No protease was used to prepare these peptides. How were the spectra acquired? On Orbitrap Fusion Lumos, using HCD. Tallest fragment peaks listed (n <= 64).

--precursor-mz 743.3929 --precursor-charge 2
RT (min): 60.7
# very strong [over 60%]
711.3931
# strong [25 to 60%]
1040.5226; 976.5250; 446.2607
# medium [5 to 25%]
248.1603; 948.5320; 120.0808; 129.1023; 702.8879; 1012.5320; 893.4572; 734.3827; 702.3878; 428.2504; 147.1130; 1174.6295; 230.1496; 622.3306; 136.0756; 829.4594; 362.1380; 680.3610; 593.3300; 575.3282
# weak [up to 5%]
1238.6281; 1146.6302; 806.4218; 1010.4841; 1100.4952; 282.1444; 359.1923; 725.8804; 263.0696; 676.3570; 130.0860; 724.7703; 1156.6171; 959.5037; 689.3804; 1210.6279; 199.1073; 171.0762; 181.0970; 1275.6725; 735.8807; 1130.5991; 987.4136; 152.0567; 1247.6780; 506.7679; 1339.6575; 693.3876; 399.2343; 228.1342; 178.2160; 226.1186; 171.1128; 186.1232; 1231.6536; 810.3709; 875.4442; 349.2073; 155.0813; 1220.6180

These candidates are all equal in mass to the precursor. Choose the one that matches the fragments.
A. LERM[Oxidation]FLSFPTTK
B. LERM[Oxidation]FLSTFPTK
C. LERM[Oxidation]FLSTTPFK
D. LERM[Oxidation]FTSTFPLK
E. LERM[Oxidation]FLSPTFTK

Option A. Matched b and y ions per candidate: 13 for A, 10 for B, 8 for C, 4 for D and 10 for E.

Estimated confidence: very high, 99%
Peak assignments: 147.11 is y1; 248.16 is y2; 349.21 is y3; 446.26 is y4; 593.33 is y5; 680.36 is y6; 622.33 is y10^2+; 399.23 is b3; 806.42 is b6; 893.46 is b7; 1040.52 is b8; 1238.63 is b10; 1339.66 is b11; 129.10 is y1-18; 130.09 is y1-17; 230.15 is y2-18; 428.25 is y4-18; 829.46 is b7-64; 875.44 is b7-18; 976.53 is b8-64; 1174.63 is b10-64; 1220.62 is b10-18; 1275.67 is b11-64; 1012.53 is a8; 1210.63 is a10; 711.39 is prec-64^2+; 734.38 is prec-18^2+; 120.08 is imm F